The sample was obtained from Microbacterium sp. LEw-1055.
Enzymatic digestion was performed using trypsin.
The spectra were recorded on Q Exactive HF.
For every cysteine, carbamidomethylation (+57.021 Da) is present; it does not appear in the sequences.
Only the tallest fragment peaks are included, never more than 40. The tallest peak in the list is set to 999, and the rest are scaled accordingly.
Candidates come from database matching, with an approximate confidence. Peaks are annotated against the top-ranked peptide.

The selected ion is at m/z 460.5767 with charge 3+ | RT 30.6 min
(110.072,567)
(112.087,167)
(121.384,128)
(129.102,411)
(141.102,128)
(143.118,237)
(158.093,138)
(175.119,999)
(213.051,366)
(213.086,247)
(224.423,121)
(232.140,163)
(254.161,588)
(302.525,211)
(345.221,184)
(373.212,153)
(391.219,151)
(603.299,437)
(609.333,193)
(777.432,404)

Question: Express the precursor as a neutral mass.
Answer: 1378.708 Da, obtained as 3 × (m/z − 1.00728).

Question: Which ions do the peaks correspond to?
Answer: y1 = 175.119; y2 = 232.140; y3 = 345.221; y5 = 609.333; y7 = 777.432; b2 = 254.161; b3 = 391.219; b5 = 603.299; y1-NH3 = 158.093; b3-H2O = 373.212; int(PD) = 213.086; immonium H = 110.072; immonium R-NH3 = 112.087

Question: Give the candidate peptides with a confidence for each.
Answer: {"RPHPDPATYLGR": "99%"}

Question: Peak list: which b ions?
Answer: b2, b3 and b5.

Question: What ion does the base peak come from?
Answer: That peak, m/z 175.119, is y1: the last residue (R), charge 1+.

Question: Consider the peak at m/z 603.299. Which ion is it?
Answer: The identity of the m/z 603.299 peak is b5: the first 5 residues (RPHPD), charge 1+.

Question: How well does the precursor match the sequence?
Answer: Using the theoretical m/z of 460.5775, one obtains an error of -1.7 ppm.